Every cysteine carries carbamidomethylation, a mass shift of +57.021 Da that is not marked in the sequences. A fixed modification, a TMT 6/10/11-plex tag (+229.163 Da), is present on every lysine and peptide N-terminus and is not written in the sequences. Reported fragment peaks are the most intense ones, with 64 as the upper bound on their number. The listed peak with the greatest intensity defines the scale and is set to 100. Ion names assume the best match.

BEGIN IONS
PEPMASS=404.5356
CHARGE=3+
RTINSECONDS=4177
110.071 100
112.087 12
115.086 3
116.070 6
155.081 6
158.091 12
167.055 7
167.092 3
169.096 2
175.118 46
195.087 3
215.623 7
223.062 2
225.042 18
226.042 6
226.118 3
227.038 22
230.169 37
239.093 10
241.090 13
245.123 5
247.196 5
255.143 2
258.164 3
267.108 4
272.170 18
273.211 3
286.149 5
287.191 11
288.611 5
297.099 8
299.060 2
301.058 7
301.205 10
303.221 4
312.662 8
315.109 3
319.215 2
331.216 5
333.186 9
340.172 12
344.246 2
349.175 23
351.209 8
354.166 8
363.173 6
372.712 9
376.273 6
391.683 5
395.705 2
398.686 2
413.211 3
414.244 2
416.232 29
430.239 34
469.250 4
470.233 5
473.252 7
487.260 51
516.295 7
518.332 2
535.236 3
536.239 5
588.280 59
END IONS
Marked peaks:
175.12	y1
333.19	y3
430.24	y4
215.62	y4++
487.26	y5
312.66	y6++
398.69	y8++
301.21	b1
416.23	b2
473.25	b3
588.28	b4
363.17	b5++
391.68	b6++
158.09	y1-NH3
245.12	y2-NH3
413.21	y4-NH3
469.25	y5-H2O
470.23	y5-NH3
354.17	b5-H2O++
273.21	a1
155.08	internal GP
167.09	internal HG-CO
169.10	internal PA
195.09	internal HG
226.12	internal GPA
110.07	immonium H
112.09	immonium R-NH3
230.17	whole tag
Hits:
#1 AN[Deamidated]GDHGPASR: firm
Monoisotopic mass: 1210.5894 Da
Matched intensity: 65%
Bonds covered: 8 of 9
From protein: AAA+ ATPase domain-containing protein (CHLRE_14g627576v5, A0A2K3CYE9)
Position in protein: 131-140
Protein's organism: Chlamydomonas reinhardtii
Order not shown by the fragments: A8-S9

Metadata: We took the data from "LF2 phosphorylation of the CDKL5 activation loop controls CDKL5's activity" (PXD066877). Material from Chlamydomonas reinhardtii was analysed. The digestion used trypsin. Acquired with HCD fragmentation.